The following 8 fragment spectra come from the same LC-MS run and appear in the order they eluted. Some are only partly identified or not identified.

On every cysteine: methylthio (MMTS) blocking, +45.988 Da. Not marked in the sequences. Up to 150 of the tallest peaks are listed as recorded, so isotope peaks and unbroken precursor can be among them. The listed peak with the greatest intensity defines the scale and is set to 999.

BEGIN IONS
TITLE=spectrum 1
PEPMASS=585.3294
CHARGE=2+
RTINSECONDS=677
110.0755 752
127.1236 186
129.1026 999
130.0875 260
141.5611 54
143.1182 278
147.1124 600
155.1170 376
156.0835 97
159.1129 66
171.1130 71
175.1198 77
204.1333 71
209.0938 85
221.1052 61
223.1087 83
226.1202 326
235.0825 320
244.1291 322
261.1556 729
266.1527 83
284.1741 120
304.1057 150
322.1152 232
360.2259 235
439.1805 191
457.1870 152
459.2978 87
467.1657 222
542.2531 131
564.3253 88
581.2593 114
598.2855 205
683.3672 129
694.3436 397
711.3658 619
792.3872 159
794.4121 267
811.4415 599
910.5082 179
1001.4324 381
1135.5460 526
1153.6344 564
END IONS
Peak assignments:
- 147.1124: y1
- 261.1556: y2
- 360.2259: y3
- 459.2978: y4
- 155.1170: b1
- 598.2855: b5
- 711.3658: b6
- 129.1026: y1-H2O
- 130.0875: y1-NH3
- 244.1291: y2-NH3
- 266.1527: b2-NH3
- 581.2593: b5-NH3
- 694.3436: b6-NH3
- 127.1236: a1
- 683.3672: a6
Top hit: [Delta:H(2)C(2)]-KQEEGIVVNK
Estimated confidence: very likely, 90%
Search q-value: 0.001

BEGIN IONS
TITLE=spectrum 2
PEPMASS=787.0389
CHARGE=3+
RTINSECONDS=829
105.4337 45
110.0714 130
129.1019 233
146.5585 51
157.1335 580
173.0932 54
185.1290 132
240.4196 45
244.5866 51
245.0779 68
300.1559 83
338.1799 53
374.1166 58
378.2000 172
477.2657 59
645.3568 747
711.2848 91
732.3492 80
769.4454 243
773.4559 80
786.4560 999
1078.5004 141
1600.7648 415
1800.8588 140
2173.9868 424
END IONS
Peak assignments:
- 378.2000: y4
- 477.2657: y5
- 645.3568: y7
- 773.4559: y8
- 732.3492: y15++
- 1600.7648: y16
- 1800.8588: y18
- 2173.9868: y21
- 185.1290: b2
- 300.1559: b3
- 129.1019: y1-H2O
- 1078.5004: y21-H2O++
- 157.1335: a2
- 245.0779: DE internal
- 338.1799: SLH internal
- 110.0714: imm H
Top hit: AIDEESLHTSSGDNEKPAVSSGK as its M+1 isotope
Estimated confidence: very likely, 90%
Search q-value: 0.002

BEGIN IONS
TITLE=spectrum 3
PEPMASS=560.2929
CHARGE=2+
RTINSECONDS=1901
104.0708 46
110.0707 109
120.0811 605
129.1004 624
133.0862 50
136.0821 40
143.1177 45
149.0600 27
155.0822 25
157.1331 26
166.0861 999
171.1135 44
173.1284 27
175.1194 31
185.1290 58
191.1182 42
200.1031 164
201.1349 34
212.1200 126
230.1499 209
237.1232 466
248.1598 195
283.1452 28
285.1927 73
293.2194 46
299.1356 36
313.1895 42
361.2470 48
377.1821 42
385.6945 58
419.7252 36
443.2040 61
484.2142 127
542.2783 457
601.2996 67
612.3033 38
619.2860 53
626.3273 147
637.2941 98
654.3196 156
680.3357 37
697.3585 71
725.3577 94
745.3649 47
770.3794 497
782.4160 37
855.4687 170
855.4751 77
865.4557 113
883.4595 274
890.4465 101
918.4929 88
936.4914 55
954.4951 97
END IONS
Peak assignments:
- 166.0861: y1
- 237.1232: y2
- 890.4465: y9
- 230.1499: b2
- 770.3794: b8
- 385.6945: b8++
- 883.4595: b9
- 954.4951: b10
- 377.1821: b8-NH3++
- 865.4557: b9-H2O
- 936.4914: b10-H2O
- 855.4687: a9
- 143.1177: GL-CO internal
- 157.1331: LA-CO internal
- 171.1135: GL internal
- 185.1290: LA internal
- 299.1356: PNS internal
- 484.2142: PNSGQ internal
- 120.0811: imm F
Top hit: TKPNSGQGLAF
Estimated confidence: toss-up, 55%

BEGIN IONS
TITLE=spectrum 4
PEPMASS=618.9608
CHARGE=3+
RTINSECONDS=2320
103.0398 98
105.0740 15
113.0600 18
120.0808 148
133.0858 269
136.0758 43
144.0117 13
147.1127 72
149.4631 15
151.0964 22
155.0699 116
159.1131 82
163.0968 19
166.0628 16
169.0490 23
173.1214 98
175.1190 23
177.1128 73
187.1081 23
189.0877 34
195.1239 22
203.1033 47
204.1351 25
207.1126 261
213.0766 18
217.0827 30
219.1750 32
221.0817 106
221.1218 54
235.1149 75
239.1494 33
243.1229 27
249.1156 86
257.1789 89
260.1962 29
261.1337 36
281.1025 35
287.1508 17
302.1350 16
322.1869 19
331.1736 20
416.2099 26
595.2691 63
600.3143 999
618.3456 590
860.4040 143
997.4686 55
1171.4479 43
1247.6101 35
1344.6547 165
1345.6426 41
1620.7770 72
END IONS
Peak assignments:
- 147.1127: y1
- 260.1962: y2
- 860.4040: y8
- 997.4686: y9
- 1247.6101: y11
- 1344.6547: y12
- 1620.7770: y14
- 595.2691: b10-H2O++
- 207.1126: a2
- 120.0808: imm F
Top hit: SFFEPHLHPDN[Deamidated]GESLK
Estimated confidence: likely, 70%

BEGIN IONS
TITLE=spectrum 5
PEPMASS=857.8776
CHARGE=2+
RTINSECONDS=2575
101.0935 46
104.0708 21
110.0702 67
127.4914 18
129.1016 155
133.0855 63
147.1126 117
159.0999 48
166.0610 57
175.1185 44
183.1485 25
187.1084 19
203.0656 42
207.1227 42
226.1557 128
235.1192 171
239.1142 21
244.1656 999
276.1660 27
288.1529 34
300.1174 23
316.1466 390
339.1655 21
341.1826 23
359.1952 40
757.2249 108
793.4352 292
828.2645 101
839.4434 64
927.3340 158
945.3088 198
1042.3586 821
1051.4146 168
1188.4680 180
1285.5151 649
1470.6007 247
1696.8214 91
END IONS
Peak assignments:
- 147.1126: y1
- 244.1656: y2
- 359.1952: y3
- 1051.4146: y9
- 1188.4680: y10
- 1285.5151: y11
- 203.0656: b2
- 316.1466: b3
- 1470.6007: b13
- 129.1016: y1-H2O
- 226.1557: y2-H2O
- 341.1826: y3-H2O
- 288.1529: a3
- 207.1227: PH-CO internal
- 235.1192: PH internal
- 757.2249: PHCEED internal
- 110.0702: imm H
Top hit: SDILPHCEEDAVDPK as its M+1 isotope
Estimated confidence: near certain, 99%
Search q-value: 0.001

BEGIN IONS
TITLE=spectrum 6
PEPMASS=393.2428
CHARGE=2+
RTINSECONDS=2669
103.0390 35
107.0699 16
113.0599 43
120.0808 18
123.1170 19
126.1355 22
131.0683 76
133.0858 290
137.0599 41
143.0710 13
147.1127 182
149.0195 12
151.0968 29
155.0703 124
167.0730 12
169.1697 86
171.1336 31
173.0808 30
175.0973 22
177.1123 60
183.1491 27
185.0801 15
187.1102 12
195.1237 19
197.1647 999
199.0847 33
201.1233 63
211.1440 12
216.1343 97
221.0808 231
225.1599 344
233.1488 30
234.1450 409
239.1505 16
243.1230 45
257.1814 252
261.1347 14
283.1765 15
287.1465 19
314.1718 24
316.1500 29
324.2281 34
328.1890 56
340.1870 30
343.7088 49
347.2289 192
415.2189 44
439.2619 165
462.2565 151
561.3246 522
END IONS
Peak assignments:
- 147.1127: y1
- 347.2289: y3
- 462.2565: y4
- 561.3246: y5
- 225.1599: b2
- 324.2281: b3
- 197.1647: a2
- 201.1233: SL internal
- 314.1718: VVD internal
- 316.1500: DSL internal
- 415.2189: VDSL internal
Top hit: [Delta:H(2)C(2)]-VVVDSLK
Estimated confidence: likely, 65%
Other possibilities: [Delta:H(2)C(2)]-VVVDLSK (long shot, 10%)

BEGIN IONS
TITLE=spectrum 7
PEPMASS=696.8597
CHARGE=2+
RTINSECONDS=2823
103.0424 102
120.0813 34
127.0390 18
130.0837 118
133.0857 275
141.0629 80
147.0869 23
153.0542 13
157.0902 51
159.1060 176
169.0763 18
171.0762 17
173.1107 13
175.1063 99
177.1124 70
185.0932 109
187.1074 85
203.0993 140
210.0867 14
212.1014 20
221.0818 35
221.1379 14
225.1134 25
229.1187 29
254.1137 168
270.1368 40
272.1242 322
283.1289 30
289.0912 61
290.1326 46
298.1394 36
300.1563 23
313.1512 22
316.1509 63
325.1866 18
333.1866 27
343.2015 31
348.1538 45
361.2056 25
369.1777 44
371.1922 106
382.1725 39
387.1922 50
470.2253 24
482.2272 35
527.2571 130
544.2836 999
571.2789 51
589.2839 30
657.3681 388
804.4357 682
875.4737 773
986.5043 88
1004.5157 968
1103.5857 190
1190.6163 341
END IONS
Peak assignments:
- 333.1866: y3
- 544.2836: y5
- 657.3681: y6
- 804.4357: y7
- 875.4737: y8
- 1004.5157: y9
- 1103.5857: y10
- 1190.6163: y11
- 290.1326: b3
- 589.2839: b6
- 527.2571: y5-NH3
- 986.5043: y9-H2O
- 185.0932: b2-H2O
- 272.1242: b3-H2O
- 371.1922: b4-H2O
- 175.1063: a2
- 187.1074: SV internal
- 212.1014: PN internal
- 229.1187: VE internal
- 298.1394: SVE-H2O internal
- 300.1563: VEA internal
- 313.1512: PNT internal
- 316.1509: SVE internal
- 325.1866: IPN internal
- 348.1538: EAF internal
- 120.0813: imm F
Top hit: TTSVEAFIPNTGR
Estimated confidence: near certain, 99%
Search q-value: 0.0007

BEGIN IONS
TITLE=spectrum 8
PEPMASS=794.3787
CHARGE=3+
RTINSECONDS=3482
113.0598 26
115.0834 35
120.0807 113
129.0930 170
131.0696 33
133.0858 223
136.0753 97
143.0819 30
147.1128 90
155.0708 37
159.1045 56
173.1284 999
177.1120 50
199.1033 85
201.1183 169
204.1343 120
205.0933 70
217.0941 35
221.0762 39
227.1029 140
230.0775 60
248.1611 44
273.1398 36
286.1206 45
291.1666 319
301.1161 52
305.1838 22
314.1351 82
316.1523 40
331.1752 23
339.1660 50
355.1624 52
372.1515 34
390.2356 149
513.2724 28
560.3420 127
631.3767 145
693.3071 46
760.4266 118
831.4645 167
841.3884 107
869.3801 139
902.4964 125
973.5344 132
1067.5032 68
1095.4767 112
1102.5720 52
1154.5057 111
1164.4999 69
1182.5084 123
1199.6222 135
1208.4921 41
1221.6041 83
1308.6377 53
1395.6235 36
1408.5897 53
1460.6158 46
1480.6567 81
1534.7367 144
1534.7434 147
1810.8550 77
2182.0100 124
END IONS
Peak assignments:
- 147.1128: y1
- 204.1343: y2
- 291.1666: y3
- 390.2356: y4
- 560.3420: y6
- 631.3767: y7
- 760.4266: y8
- 831.4645: y9
- 902.4964: y10
- 973.5344: y11
- 1102.5720: y12
- 1199.6222: y13
- 1534.7367: y16
- 316.1523: b3
- 1095.4767: b12
- 1182.5084: b13
- 1408.5897: b15
- 355.1624: b4-H2O
- 1164.4999: b13-H2O
- 173.1284: a2
- 1154.5057: a13
- 143.0819: AA internal
- 227.1029: PE internal
- 230.0775: DGG internal
- 301.1161: DGGA internal
- 314.1351: SPE internal
- 120.0807: imm F
Top hit: SIDGGAAAGFPESPEAAAEAGLVSGK and a sodium ion in place of a proton (+21.982 Da), position not fixed by the fragments
Estimated confidence: very likely, 90%

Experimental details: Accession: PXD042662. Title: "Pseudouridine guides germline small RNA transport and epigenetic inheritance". Biological source: Arabidopsis thaliana. The study asks whether pseudouridine marks inherited germline small RNAs in Arabidopsis and mouse. This proteomics part immunoprecipitates GFP-tagged NHP2, a cofactor of the pseudouridine synthase DKC1, from Arabidopsis plants and compares it with control immunoprecipitations from wild-type Col-0 plants to find interacting proteins such as Argonautes. The sample: extract: anti-GFP immunoprecipitation. Cleaved with trypsin. Spectrometer: Orbitrap Exploris 480.